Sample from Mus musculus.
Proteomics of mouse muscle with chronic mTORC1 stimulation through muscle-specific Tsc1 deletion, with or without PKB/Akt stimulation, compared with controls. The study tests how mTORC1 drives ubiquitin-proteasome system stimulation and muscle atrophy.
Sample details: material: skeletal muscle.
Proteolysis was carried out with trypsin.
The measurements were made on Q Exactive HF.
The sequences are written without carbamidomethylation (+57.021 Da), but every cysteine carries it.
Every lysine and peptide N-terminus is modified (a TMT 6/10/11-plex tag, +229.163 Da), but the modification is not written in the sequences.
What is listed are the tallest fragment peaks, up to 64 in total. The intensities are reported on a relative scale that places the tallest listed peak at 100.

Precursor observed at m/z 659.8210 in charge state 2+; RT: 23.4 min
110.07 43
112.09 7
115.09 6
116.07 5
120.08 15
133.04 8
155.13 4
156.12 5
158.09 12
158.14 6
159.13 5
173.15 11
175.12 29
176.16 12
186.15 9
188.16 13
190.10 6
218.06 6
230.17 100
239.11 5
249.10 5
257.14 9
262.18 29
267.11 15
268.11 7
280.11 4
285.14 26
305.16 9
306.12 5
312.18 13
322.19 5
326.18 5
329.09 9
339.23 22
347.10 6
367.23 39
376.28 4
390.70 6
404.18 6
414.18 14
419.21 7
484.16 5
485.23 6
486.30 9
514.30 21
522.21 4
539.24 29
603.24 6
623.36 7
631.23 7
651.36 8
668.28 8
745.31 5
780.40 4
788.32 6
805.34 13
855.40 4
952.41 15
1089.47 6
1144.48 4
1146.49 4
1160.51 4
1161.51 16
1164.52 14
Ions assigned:
- 110.07: immonium H
- 112.09: immonium R-NH3
- 120.08: immonium F
- 133.04: immonium C(cam)
- 158.09: y1-NH3+
- 175.12: y1+
- 218.06: GC internal
- 230.17: tag ion
- 239.11: HE-CO internal
- 249.10: HE-H2O internal
- 257.14: FH-CO internal
- 267.11: HE internal
- 285.14: FH internal
- 305.16: y2-NH3+
- 322.19: y2+
- 329.09: EGC-H2O internal
- 339.23: a1+
- 347.10: EGC internal
- 367.23: b1+
- 390.70: b4++
- 414.18: FHE internal
- 419.21: b5++
- 484.16: HEGC internal
- 486.30: a2+
- 514.30: b2+
- 522.21: y4-NH3+
- 539.24: y4+
- 623.36: a3+
- 651.36: b3+
- 668.28: y5+
- 780.40: b4+
- 788.32: y6-NH3+
- 805.34: y6+
- 952.41: y7+
Proposed peptide: HFHEGCFR, 99%
Calculated mass: 1317.6240 Da
Share of listed intensity explained: 69%
Bonds covered: 7 of 7
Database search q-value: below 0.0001
Protein: Four and a half LIM domains protein 3 (Fhl3, Q9R059)
Protein's organism: Mus musculus
Neutral mass: 1317.627 Da
Order not fixed by the main ion series: none